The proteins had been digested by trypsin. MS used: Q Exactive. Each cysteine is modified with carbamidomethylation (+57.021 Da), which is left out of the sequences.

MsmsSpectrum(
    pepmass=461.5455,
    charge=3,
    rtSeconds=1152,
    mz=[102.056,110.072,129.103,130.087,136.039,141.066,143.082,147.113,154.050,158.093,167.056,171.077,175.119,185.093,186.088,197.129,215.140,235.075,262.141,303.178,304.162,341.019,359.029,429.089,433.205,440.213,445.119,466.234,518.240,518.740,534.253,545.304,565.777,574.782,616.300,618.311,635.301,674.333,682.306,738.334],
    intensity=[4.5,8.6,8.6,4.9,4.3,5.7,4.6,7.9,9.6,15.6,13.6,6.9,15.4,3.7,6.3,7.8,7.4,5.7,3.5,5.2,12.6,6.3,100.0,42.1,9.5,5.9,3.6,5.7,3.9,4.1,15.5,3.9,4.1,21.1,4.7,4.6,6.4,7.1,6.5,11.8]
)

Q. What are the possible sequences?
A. SM(+15.99)IRDETTEER
Match confidence: 99%

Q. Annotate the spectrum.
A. 175.12: y1 | 304.16: y2 | 433.21: y3 | 534.25: y4 | 635.30: y5 | 518.24: y8^2 | 574.78: y9^2 | 235.08: b2 | 158.09: y1-NH3 | 565.78: y9-H2O^2 | 171.08: b2-CH4SO | 440.21: parent-CH4SO^3 | 102.06: immonium E | 518.74: y8^2 13C